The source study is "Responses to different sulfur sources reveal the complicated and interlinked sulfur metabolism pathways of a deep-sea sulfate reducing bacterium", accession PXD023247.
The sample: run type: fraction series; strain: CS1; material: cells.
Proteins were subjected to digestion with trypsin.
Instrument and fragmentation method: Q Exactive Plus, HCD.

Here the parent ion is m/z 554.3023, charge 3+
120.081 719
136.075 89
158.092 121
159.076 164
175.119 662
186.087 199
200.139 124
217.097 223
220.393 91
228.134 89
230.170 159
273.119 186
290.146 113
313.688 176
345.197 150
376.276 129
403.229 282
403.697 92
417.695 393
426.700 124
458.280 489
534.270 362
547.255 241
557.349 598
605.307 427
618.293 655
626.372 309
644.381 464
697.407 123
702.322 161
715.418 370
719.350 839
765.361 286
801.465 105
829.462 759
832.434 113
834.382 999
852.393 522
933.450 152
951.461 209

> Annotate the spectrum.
{"y(1) +R": 175.119, "y(2) +D": 290.146, "y(3) +L": 403.229, "y(4) +M": 534.270, "y(5) +A": 605.307, "y(6) +N": 719.350, "y(7) +I": 832.434, "b(1) +[TMT6plex]-D": 345.197, "b(2) +I": 458.280, "b(3) +V": 557.349, "b(4) +S": 644.381, "b(5) +A": 715.418, "b(6) +N": 829.462, "y(1)-NH3": 158.092, "y(2)-NH3": 273.119, "y(6)-NH3": 702.322, "b(4)-H2O": 626.372, "b(5)-H2O": 697.407, "a(6)": 801.465, "internal-SA": 159.076, "internal-AN": 186.087, "internal-NI-CO": 200.139, "internal-NI": 228.134, "intact tag": 230.170}

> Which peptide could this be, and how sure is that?
[TMT6plex]-DIVSANINAMLDR (prob. 0.99)

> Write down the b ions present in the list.
b1, b2, b3, b4, b5 and b6.

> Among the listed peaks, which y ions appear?
y1, y2, y3, y4, y5, y6 and y7.

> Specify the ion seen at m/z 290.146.
At m/z 290.146 the ion is y(2), which denotes the last 2 residues (DR), charge 1+.